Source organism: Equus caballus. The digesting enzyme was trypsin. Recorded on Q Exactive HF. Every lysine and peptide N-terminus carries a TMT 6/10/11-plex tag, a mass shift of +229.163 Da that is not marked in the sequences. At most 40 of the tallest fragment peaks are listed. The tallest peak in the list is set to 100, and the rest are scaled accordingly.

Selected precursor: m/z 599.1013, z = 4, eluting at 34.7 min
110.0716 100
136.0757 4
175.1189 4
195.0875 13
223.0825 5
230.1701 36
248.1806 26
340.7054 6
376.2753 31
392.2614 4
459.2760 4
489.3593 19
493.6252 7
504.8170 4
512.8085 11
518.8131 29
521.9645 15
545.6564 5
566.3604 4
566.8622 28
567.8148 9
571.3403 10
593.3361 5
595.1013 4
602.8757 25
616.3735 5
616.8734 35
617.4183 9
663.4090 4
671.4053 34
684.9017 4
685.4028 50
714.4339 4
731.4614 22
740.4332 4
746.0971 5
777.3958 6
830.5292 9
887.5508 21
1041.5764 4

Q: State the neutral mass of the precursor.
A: From (m/z − 1.00728) × 4 we get 2392.376 Da.

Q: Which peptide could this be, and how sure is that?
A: GATYGKPVHHGVNQLK
Confidence: 99%

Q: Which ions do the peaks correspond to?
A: 110.07: immonium H, 136.08: immonium Y, 195.09: internal HG, 230.17: tag ion, 376.28: y(1), 459.28: b(3), 489.36: y(2), 512.81: y(7)^2, 518.81: b(6)^2, 521.96: b(11)^3, 616.87: b(8)^2, 617.42: y(3), 685.40: b(9)^2, 714.43: y(4)-NH3, 731.46: y(4), 830.53: y(5), 887.55: y(6)

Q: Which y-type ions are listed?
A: y1, y2, y3, y4, y5, y6 and y7.